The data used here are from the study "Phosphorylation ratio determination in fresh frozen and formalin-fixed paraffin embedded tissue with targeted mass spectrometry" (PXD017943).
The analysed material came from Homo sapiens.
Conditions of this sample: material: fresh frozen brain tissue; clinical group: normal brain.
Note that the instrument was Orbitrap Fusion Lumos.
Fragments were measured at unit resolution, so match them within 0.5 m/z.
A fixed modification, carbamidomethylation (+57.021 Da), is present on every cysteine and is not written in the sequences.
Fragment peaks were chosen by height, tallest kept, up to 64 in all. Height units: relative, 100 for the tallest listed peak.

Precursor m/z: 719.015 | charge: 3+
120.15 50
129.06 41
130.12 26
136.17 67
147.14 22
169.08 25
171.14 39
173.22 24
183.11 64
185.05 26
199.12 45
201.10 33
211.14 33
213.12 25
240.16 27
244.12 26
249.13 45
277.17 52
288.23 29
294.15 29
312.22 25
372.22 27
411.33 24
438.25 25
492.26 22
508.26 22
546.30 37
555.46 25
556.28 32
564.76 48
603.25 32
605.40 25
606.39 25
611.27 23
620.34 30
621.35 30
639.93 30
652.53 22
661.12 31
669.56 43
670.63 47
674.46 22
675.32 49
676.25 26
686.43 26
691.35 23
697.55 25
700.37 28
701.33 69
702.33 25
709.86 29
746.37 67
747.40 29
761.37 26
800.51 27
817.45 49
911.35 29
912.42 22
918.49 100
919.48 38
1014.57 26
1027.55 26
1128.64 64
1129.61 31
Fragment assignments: 288.23 is y2 +LR, 546.30 is y4 +EE, 675.32 is y5 +E, 746.37 is y6 +A, 817.45 is y7 +A, 918.49 is y8 +T, 1128.64 is y10 +PL, 564.76 is y10++, 277.17 is b2 +YL, 605.40 is b5 +LSQ, 1027.55 is b9, 1014.57 is y9-NH3, 372.22 is b3-H2O, 761.37 is b7-H3PO4, 249.13 is a2, 686.43 is precursor-H3PO4+++, 136.17 is imm(Y), 676.25 is y5 13C, 747.40 is y6 13C, 919.48 is y8 13C, 1129.61 is y10 13C
Proposed peptides:
1) YLLSQSS(ph)PAPLTAAEEELR 55%
2) YLLSQS(ph)SPAPLTAAEEELR 20%
3) YLLS(ph)QSSPAPLTAAEEELR 20%
Source protein: Twinfilin-1 (TWF1, Q12792)
Species: Homo sapiens